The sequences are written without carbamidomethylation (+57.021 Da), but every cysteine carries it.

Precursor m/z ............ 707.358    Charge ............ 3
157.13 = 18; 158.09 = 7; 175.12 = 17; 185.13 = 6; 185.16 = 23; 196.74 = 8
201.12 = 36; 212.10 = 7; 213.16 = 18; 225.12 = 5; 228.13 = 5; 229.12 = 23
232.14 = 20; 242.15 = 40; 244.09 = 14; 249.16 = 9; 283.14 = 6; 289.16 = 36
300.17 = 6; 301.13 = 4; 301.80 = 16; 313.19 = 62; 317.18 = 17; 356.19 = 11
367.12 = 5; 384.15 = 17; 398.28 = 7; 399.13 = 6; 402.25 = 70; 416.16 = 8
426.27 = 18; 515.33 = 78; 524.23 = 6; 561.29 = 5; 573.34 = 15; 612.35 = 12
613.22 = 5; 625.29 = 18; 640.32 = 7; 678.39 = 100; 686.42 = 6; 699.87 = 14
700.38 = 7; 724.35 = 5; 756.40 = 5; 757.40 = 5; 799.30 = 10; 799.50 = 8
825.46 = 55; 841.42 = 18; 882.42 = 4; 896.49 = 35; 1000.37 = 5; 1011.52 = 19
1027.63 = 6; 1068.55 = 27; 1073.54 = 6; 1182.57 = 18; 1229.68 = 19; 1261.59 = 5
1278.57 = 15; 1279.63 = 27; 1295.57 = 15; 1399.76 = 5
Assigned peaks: [(157.13, "int. AI-CO"), (158.09, "y1-NH3+"), (175.12, "y1+"), (185.13, "int. AI"), (212.10, "int. PN"), (225.12, "b2-NH3+"), (228.13, "int. IGG"), (232.14, "y2+"), (242.15, "b2+"), (244.09, "int. GDA"), (289.16, "y3+"), (300.17, "int. IW"), (301.13, "int. WN"), (313.19, "b3+"), (384.15, "int. DPNG"), (398.28, "a4+"), (402.25, "y4+"), (416.16, "int. WND"), (426.27, "b4+"), (515.33, "y5+"), (612.35, "b5+"), (640.32, "y12++"), (678.39, "y6+"), (825.46, "y7+"), (841.42, "b7+"), (896.49, "y8+"), (1011.52, "y9+"), (1068.55, "y10+"), (1278.57, "b12-NH3+"), (1279.63, "y12+")]
Rank 1: LQAIWNDPNGDAFYIIGGR
P(correct): 99%
Mods: none
Calculated monoisotopic mass: 2119.0487 Da
Matched intensity: 67%
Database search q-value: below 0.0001
Protein match: Kelch repeat protein (SMACR_03388, A0A8S8ZXD4)
Observed mass: 2119.052 Da

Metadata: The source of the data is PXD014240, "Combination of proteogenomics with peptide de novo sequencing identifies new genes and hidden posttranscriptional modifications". Sampled organism(s): Sordaria macrospora. Experimental condition: strain: R19027 (wild type); genotype: wild type; genome: PRJNA391581; material: mycelium; time: 7 days; medium: BMM liquid medium; method: trypsin digestion, pH 8. Proteolytic enzyme: trypsin.